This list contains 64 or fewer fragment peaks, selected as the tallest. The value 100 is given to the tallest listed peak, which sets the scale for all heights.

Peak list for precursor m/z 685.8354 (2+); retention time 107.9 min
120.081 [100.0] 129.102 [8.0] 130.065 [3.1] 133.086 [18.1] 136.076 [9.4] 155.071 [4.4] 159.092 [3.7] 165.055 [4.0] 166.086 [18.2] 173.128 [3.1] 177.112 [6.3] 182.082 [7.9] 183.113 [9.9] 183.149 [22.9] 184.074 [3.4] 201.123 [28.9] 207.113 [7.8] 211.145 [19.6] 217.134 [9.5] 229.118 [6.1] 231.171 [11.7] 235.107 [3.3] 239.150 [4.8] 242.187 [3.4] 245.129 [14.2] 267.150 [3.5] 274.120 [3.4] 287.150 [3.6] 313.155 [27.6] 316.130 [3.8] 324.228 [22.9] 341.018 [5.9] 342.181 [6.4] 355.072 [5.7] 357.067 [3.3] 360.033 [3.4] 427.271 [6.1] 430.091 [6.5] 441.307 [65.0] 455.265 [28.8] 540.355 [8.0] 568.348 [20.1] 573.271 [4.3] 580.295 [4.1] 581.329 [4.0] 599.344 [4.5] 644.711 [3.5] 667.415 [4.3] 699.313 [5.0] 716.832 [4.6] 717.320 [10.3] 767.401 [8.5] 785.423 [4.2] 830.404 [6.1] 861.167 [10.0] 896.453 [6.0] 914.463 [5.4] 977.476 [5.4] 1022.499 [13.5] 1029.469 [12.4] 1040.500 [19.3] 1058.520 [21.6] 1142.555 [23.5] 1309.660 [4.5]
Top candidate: EVIKEWEGSFF - 0.99
PTMs: none
Mass error: +0.6 ppm
Backbone bonds with an ion: 7 of 10
Species: Homo sapiens
Precursor neutral mass: 1369.656 Da
Residues whose order the peaks leave open: E1-V2, K4-E5, G8-S9
Ion assignments:
mz,ion
120.08,immonium F
201.12,a2
313.16,y2
1142.56,y9
1058.52,b9
1040.50,b9-18
166.09,y1
1029.47,y8
229.12,b2
896.45,b7-18
914.46,b7
599.34,b5
573.27,internal KEWE
785.42,b6
581.33,b5-18
159.09,immonium W

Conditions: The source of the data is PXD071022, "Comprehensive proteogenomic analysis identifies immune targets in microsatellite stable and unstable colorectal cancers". Sampled organism(s): Homo sapiens. Experimental condition: material: primary tumor tissue (colon); clinical group: colorectal adenocarcinoma; extract: HLA class I peptides (W6/32 immunoprecipitation). There was no protease digestion in this experiment. Tandem mass spectra were obtained on Orbitrap Ascend.